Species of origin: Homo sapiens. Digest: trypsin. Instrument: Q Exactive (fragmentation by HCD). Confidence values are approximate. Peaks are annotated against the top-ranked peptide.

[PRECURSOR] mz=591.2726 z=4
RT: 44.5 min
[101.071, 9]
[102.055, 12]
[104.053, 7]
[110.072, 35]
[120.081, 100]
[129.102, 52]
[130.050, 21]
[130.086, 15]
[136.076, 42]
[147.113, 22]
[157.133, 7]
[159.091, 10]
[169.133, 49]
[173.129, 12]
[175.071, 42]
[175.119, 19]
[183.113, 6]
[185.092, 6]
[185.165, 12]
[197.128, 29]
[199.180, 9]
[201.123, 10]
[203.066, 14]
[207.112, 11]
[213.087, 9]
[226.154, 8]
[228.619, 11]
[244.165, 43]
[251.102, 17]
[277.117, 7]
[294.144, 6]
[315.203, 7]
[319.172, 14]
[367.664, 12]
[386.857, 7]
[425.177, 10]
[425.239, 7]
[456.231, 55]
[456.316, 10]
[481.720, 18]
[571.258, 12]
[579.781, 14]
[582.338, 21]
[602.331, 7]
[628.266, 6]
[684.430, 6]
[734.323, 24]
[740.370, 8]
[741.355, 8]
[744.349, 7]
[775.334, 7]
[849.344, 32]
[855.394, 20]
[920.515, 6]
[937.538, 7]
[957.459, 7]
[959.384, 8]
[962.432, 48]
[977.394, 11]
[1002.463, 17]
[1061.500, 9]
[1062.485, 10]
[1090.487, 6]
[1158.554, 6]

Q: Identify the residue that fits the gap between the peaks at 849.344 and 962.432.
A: A residue mass of 113.084, that of leucine or isoleucine (L/I), matches the observed gap of 113.088.

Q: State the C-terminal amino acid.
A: The residue is arginine (R).

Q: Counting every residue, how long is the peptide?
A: 21 residues in total.

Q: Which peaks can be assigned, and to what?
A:
m/z 175.119: y1 +R
m/z 319.172: y3 +GS
m/z 456.231: y4 +H
m/z 228.619: y4++
m/z 571.258: y5 +D
m/z 734.323: y6 +Y
m/z 367.664: y6++
m/z 849.344: y7 +D
m/z 425.177: y7++
m/z 962.432: y8 +L
m/z 481.720: y8++
m/z 1061.500: y9 +V
m/z 1158.554: y10 +P
m/z 579.781: y10++
m/z 386.857: y10+++
m/z 203.066: b2 +DS
m/z 977.394: b9
m/z 1090.487: b10 +L
m/z 959.384: b9-H2O
m/z 175.071: a2
m/z 1062.485: a10
m/z 169.133: int(PV-CO)
m/z 173.129: int(SL-CO)
m/z 183.113: int(SL-H2O)
m/z 185.092: int(PS)
m/z 197.128: int(PV)
m/z 201.123: int(SL)
m/z 425.239: int(PVLD)
m/z 110.072: H immonium
m/z 120.081: F immonium
m/z 136.076: Y immonium

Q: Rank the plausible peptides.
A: DSFDDRGPSLNPVLDYDHGSR
Confidence in the match: near certain